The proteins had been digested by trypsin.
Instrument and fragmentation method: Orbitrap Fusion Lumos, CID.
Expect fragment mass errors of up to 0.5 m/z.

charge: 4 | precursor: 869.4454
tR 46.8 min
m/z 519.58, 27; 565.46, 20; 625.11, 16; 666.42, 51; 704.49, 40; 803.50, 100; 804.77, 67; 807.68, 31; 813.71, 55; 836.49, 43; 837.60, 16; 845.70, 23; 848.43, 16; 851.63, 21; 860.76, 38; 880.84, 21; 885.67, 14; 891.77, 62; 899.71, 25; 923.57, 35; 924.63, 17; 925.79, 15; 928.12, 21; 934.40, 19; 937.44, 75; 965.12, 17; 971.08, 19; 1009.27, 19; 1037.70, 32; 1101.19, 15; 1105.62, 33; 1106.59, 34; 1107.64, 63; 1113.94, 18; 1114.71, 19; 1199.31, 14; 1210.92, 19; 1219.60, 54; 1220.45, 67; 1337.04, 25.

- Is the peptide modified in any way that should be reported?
  Yes, the peptide has a TMTpro tag on the N-terminus and a TMTpro tag on K27.

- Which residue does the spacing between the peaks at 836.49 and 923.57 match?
  The residue matching the gap of 87.08 is serine (S), residue mass 87.03.

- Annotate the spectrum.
  565.46 -> y(2) +NK[TMTpro]; 666.42 -> y(3) +T; 836.49 -> y(5) +GI; 923.57 -> y(6) +S; 625.11 -> y(9)^2 +TSH; 934.40 -> y(15)^2; 1106.59 -> y(18)^2 +TQD; 1219.60 -> y(20)^2 +PE; 813.71 -> y(20)^3; 1337.04 -> y(22)^2 +PH; 704.49 -> b(4); 803.50 -> b(5) +V; 1037.70 -> b(7) +PH; 519.58 -> b(7)^2; 804.77 -> b(12)^2; 848.43 -> b(13)^2 +S; 1113.94 -> b(18)^2; 851.63 -> b(21)^3 +TSH; 899.71 -> b(23)^3 +SG; 937.44 -> b(24)^3 +I; 971.08 -> b(25)^3 +T; 1199.31 -> b(20)-H2O^2; 891.77 -> b(14)^2 or y(22)^3; 837.60 -> y(5) iso1; 924.63 -> y(6) iso1

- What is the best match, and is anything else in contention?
  [TMTpro]-SQLAVPHPETQDSSTQTDTSHSGITNK[TMTpro]
Assignment confidence: 0.99